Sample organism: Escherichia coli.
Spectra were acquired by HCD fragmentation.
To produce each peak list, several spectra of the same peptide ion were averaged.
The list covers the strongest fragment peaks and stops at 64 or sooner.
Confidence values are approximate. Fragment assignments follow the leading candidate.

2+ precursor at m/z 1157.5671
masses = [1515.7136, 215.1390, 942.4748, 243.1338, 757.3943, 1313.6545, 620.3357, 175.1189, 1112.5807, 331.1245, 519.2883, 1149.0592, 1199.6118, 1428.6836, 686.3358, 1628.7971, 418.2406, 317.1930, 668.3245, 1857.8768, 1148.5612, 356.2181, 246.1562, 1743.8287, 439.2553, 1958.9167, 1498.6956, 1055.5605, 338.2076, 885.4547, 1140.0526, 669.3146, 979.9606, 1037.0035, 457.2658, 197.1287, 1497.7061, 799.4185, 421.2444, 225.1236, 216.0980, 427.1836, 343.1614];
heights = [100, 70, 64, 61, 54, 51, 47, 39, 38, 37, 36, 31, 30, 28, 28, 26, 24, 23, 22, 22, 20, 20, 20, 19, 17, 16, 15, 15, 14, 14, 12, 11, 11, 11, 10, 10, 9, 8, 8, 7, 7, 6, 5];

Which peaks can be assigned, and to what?
175.1189 is y1, 215.1390 is a2, 216.0980 is internal-TN, 225.1236 is b2-H2O, 243.1338 is b2, 246.1562 is y2, 317.1930 is y3, 331.1245 is internal-TND, 338.2076 is b3-H2O, 343.1614 is internal-NDI, 356.2181 is b3, 418.2406 is y4, 439.2553 is b4-H2O, 457.2658 is b4, 519.2883 is y5, 620.3357 is y6, 668.3245 is b6-H2O, 669.3146 is b6-NH3, 686.3358 is b6, 757.3943 is y7, 799.4185 is b7, 885.4547 is y8, 942.4748 is y9, 979.9606 is y19++, 1055.5605 is y10, 1112.5807 is y11, 1148.5612 is parent-H2O++, 1149.0592 is parent-NH3++, 1199.6118 is y12, 1313.6545 is y13, 1428.6836 is y14, 1497.7061 is y15-H2O, 1498.6956 is y15-NH3, 1515.7136 is y15, 1628.7971 is y16, 1743.8287 is y17, 1857.8768 is y18, 1958.9167 is y19

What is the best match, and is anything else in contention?
1) EILTNDISDNSGLGQHTTTAAR (confidence 99%)

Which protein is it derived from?
Small ribosomal subunit biogenesis GTPase RsgA (rsgA, P39286), residues 233 to 254.

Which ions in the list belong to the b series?
b2, b3, b4, b6 and b7.